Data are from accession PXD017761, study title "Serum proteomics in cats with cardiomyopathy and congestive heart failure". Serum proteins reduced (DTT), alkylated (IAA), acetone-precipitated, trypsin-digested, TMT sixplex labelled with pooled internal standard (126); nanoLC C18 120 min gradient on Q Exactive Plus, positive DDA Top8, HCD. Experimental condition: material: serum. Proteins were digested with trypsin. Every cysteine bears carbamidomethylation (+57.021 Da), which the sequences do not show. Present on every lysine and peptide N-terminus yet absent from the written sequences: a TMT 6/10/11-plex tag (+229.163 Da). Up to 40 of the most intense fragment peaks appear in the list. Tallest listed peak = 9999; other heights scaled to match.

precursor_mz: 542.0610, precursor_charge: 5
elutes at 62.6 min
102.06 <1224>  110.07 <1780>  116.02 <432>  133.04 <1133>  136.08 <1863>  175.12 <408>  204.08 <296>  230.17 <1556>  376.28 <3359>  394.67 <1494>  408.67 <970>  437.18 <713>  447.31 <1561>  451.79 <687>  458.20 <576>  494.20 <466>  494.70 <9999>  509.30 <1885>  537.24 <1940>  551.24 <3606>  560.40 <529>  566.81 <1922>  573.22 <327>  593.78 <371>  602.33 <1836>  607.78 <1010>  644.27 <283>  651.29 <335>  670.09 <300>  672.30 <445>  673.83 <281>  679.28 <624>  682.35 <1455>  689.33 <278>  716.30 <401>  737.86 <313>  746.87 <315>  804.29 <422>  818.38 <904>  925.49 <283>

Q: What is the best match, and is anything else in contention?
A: ECCHGDLLECADDRADLAK (prob. 0.99)

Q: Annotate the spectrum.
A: b6++ 494.70 | b7++ 551.24 | y1 376.28 | y8++ 566.81 | y7++ 509.30 | y9++ 602.33 | immonium H 110.07 | y2 447.31 | tag ion 230.17 | y10++ 682.35 | immonium E 102.06 | immonium C(cam) 133.04 | b8++ 607.78 | b4++ 408.67 | b5++ 437.18 | y6++ 451.79 | b3 679.28 | internal ADDR 458.20 | y3 560.40 | b9++ 672.30 | b16+++ 716.30 | y11++ 746.87 | y11-H2O++ 737.86 | y10-NH3++ 673.83

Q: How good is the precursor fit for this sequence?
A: The error is +2.7 ppm relative to the theoretical m/z of 542.0595.

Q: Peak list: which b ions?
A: b3, b4, b5, b6, b7, b8, b9 and b16.

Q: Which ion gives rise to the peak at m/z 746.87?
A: For m/z 746.87, the assignment is y11++: the last 11 residues (ECADDRADLAK), charge 2+.